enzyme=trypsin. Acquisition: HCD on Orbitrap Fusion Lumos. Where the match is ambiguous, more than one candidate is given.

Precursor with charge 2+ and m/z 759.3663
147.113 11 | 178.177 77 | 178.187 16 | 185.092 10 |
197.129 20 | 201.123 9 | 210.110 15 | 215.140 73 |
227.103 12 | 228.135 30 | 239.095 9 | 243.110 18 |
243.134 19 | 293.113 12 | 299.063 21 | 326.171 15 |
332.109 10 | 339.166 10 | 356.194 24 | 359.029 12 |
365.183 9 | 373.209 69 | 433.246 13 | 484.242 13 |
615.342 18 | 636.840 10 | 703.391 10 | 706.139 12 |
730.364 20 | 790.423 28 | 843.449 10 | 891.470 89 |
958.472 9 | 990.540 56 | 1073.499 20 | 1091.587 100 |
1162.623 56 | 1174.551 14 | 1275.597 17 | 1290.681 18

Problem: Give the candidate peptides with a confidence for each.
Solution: EITTDDIDLEPEK (0.99)

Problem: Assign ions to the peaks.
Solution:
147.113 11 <y1> | 178.177 77 <?> | 178.187 16 <?> | 185.092 10 <?> |
197.129 20 <?> | 201.123 9 <?> | 210.110 15 <?> | 215.140 73 <a2> |
227.103 12 <?> | 228.135 30 <?> | 239.095 9 <?> | 243.110 18 <?> |
243.134 19 <b2> | 293.113 12 <?> | 299.063 21 <?> | 326.171 15 <b3-H2O> |
332.109 10 <int. TDD> | 339.166 10 <?> | 356.194 24 <?> | 359.029 12 <?> |
365.183 9 <?> | 373.209 69 <y3> | 433.246 13 <?> | 484.242 13 <y4-H2O> |
615.342 18 <y5> | 636.840 10 <?> | 703.391 10 <?> | 706.139 12 <?> |
730.364 20 <y6> | 790.423 28 <?> | 843.449 10 <y7> | 891.470 89 <?> |
958.472 9 <y8> | 990.540 56 <?> | 1073.499 20 <y9> | 1091.587 100 <?> |
1162.623 56 <?> | 1174.551 14 <y10> | 1275.597 17 <y11> | 1290.681 18 <?>

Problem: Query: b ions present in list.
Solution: b2.

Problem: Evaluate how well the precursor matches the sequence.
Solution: Expected m/z 759.3645; deviation +2.4 ppm.

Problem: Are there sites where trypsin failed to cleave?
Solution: Count: 0.